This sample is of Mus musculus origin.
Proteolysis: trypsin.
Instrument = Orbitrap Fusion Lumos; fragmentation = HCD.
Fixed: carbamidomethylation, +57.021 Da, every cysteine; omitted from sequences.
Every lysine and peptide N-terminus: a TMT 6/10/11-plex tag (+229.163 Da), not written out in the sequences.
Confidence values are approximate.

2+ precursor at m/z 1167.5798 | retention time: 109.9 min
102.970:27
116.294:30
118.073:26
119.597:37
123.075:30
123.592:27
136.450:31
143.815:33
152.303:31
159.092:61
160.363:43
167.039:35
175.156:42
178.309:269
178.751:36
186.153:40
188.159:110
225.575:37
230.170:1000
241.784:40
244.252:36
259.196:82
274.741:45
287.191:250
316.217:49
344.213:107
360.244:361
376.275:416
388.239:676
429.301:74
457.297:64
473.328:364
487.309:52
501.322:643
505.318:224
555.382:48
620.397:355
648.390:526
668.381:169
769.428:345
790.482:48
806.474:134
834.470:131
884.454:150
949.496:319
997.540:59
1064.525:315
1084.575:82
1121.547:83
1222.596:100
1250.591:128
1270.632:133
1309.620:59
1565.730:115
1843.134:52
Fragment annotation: 376.275 y1, 505.318 y2, 668.381 y3, 769.428 y4, 884.454 y5, 997.540 y6, 1084.575 y7, 1270.632 y9, 287.191 b1, 388.239 b2, 501.322 b3, 648.390 b4, 834.470 b5, 949.496 b6, 1064.525 b7, 1121.547 b8, 1250.591 b9, 1565.730 b12, 487.309 y2-H2O, 259.196 a1, 360.244 a2, 473.328 a3, 620.397 a4, 806.474 a5, 1222.596 a9, 159.092 imm W, 230.170 tag ion
Candidates, best first: {"GTLFWDDGESIDTYEK": "99%"}
Modified residues: only the fixed ones | Formula: C100[13C]8H158N20[15N]2O35 | Precursor error: -0.8 ppm | Explained intensity: 83% | Bonds covered: 15 of 15 | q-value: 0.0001 | Organism: Mus musculus | Measured neutral mass: 2333.145 Da | Order taken from the database: none